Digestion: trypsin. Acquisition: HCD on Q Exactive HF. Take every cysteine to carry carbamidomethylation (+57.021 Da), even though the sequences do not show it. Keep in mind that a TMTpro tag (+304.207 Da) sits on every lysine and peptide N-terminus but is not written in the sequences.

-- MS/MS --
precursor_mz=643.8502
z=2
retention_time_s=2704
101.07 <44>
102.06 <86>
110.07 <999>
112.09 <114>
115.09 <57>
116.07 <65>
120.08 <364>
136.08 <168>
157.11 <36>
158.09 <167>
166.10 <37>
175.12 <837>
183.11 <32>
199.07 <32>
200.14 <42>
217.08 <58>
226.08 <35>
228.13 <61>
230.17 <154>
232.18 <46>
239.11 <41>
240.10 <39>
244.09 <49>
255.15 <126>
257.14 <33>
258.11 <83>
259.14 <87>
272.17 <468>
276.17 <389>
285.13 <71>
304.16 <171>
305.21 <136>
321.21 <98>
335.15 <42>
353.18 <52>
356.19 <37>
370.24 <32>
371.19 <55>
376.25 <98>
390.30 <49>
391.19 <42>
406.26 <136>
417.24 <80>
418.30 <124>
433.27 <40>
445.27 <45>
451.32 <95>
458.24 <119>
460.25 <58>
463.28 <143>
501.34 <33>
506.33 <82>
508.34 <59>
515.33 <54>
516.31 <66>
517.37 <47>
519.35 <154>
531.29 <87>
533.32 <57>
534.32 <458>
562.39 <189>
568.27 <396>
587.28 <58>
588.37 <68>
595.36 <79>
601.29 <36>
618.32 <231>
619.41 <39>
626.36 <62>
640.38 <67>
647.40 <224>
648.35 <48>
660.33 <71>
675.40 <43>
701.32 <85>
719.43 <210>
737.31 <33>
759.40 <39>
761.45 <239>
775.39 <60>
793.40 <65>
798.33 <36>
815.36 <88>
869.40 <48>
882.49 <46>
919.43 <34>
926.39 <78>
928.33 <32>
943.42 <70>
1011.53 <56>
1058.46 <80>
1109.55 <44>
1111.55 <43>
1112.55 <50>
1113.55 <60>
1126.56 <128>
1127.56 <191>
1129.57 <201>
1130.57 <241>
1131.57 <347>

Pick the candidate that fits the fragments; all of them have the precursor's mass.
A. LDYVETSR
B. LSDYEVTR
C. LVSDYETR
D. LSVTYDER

Best fit: C
Per candidate, the matched b and y ions number 4 for A, 5 for B, 9 for C and 4 for D.

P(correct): 98%
Peak labels: y1 at 175.12 | y4 at 568.27 | y2 at 276.17 | b4 at 719.43 | Y immonium at 136.08 | y1-NH3 at 158.09 | whole tag at 305.21 | b1 at 418.30 | R-NH3 immonium at 112.09 | y2-NH3 at 259.14 | E immonium at 102.06 | b6 at 1011.53 | a1 at 390.30 | y7 at 869.40 | b2 at 517.37 | b5 at 882.49 | y1-H2O at 157.11